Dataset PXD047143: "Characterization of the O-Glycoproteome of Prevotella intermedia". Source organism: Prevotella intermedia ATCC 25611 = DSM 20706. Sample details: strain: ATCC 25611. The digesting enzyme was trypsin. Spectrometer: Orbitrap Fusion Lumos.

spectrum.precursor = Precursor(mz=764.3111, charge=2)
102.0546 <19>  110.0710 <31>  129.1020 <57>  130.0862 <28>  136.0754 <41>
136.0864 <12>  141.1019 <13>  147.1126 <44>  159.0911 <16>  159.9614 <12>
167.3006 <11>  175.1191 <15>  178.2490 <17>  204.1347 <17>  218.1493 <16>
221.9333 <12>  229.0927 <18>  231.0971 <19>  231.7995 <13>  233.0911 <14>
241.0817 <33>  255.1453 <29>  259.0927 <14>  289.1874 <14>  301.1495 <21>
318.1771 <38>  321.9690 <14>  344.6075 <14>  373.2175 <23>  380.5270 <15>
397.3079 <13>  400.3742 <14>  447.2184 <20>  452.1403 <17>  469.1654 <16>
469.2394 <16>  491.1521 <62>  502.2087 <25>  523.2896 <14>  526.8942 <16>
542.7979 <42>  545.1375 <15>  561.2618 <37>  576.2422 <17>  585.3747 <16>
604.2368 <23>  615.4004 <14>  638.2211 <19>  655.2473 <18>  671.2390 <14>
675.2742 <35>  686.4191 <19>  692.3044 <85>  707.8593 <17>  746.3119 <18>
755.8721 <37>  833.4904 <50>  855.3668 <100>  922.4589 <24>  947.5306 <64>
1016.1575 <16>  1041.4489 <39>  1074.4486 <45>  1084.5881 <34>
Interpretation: EENNWYMNENGK 99%
Modified residues: none; Formula: C64H90N18O24S; Calculated monoisotopic mass: 1526.6096 Da; Precursor mass error: -1.3 ppm; Explained intensity: 42%; Neutral mass: 1526.608 Da
Fragment matches: 147.1126 = y(1), 204.1347 = y(2), 318.1771 = y(3), 447.2184 = y(4), 561.2618 = y(5), 692.3044 = y(6), 855.3668 = y(7), 1041.4489 = y(8), 259.0927 = b(2), 129.1020 = y(1)-H2O, 130.0862 = y(1)-NH3, 301.1495 = y(3)-NH3, 675.2742 = y(6)-NH3, 241.0817 = b(2)-H2O, 469.1654 = b(4)-H2O, 655.2473 = b(5)-H2O, 102.0546 = a(1), 231.0971 = a(2), 136.0754 = imm. Y, 159.0911 = imm. W
Further peaks fit a co-eluting peptide: NSNGAHNFTIVTPR (2+, m/z 764.39): 175.1191 = y(1), 373.2175 = y(3), 585.3747 = y(5), 686.4191 = y(6), 833.4904 = y(7), 947.5306 = y(8), 1084.5881 = y(9)